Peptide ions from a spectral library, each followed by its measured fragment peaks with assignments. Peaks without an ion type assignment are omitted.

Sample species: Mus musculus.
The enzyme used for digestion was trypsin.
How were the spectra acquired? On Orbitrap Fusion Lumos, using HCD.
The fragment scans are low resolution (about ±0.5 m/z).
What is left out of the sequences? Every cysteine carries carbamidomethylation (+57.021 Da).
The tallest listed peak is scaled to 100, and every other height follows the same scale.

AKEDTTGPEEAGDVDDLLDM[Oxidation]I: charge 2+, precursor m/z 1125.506
• 279.11, 100 y2
• 394.10, 88 y3
• 507.23, 25 y4
• 646.24, 31 b6
• 685.14, 32 b7-H2O
• 929.29, 39 b9
• 986.40, 26 b19(2+)
• 1058.46, 59 b10
• 1059.35, 25 b10 isotope
• 1081.04, 25 y20-H2O(2+)
• 1116.40, 55 p-H2O(2+)
• 1301.41, 33 b13
• 1400.74, 25 b14
• 1515.60, 26 b15
• 1630.51, 50 b16
• 1631.55, 31 b16 isotope
• 1725.47, 27 b17-H2O
• 1743.58, 47 b17
• 1744.60, 27 b17 isotope
• 1856.72, 89 b18
• 1857.73, 56 b18 isotope
• 1971.66, 52 b19
• 1972.59, 29 b19 isotope
Conf.: 99%

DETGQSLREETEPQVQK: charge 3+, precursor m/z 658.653
• 147.08, 13 y1
• 217.08, 54 a2
• 245.04, 56 b2
• 275.14, 11 y2
• 599.33, 40 y5
• 622.78, 19 y10(2+)
• 652.65, 27 p-H2O(3+)
• 678.82, 11 y11(2+)
• 722.37, 23 y12(2+)
• 786.36, 19 y13(2+)
• 815.37, 66 y14(2+)
• 829.31, 11 y7
• 856.43, 11 y15-H2O(2+)
• 865.37, 100 y15(2+)
Conf.: 99%